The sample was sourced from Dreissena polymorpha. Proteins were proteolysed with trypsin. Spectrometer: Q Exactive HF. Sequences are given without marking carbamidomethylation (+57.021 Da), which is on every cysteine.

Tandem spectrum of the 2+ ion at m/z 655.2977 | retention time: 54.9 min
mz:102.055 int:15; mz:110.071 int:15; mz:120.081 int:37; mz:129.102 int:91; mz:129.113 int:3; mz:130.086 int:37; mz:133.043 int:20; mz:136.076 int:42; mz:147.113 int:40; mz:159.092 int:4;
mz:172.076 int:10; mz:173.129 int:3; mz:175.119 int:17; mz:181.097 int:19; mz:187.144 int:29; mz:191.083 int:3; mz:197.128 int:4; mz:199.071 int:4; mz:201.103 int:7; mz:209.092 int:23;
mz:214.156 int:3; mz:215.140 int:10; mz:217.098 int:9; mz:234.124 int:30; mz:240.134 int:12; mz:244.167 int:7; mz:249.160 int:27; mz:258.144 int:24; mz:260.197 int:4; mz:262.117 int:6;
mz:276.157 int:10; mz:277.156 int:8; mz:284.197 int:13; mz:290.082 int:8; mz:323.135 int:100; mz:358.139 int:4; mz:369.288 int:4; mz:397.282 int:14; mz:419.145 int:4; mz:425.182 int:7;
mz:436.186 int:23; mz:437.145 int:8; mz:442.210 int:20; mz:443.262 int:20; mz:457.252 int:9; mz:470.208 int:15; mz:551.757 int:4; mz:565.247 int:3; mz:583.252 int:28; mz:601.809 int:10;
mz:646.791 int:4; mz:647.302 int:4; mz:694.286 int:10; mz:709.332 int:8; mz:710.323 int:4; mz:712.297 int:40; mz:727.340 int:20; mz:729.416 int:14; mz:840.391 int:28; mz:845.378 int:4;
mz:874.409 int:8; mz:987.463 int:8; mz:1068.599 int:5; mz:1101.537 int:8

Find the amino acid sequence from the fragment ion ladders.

Precursor at m/z 655.2977 and 2+, hence neutral mass 1308.581 Da.

The y-ion series, read from the C-terminus, with a start of 19.018 (water plus a proton):
y1 147.113: +128.095 = K
y2 276.157: +129.044 = E
y3 436.186: +160.029 = C(+57.02)
y4 583.252: +147.066 = F
y5 712.297: +129.045 = E
y6 840.391: +128.094 = K
y7 987.463: +147.072 = F
Remainder from the last y ion to MH+: 322.13 = an unresolved gap

Take a proton (1.007) as the start and read the b series from the N-terminus:
b2 209.092: +208.085 = perhaps A + H (order unknown)
b3 323.135: +114.043 = N
b4 470.208: +147.073 = F
b6 727.340: +257.132 = perhaps A + W, or E + K, or R + T (order unknown)
b7 874.409: +147.069 = F
Last b ion to whole peptide (MH+, less water): 417.17 = an unresolved gap

Combined: [gap 208.085]NFKEFCEK. These steps give only the mass of each gap.

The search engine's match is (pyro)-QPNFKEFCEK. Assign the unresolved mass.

- (pyro)-QP: calculated 208.085, observed 208.085
The whole peptide comes to 1308.581 Da, against 1308.581 measured.

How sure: very high
Annotation:
* 102.055 = immonium E
* 120.081 = immonium F
* 129.102 = y1-H2O
* 130.086 = y1-NH3
* 133.043 = immonium C(cam)
* 147.113 = y1
* 181.097 = a2
* 191.083 = b2-H2O
* 209.092 = b2
* 234.124 = internal-NF-CO
* 258.144 = y2-H2O
* 262.117 = internal-NF
* 276.157 = y2
* 290.082 = internal-CE
* 323.135 = b3
* 436.186 = y3
* 437.145 = internal-EFC
* 442.210 = a4
* 470.208 = b4
* 565.247 = y4-H2O
* 583.252 = y4
* 694.286 = y5-H2O
* 709.332 = b6-H2O
* 712.297 = y5
* 727.340 = b6
* 840.391 = y6
* 874.409 = b7
* 987.463 = y7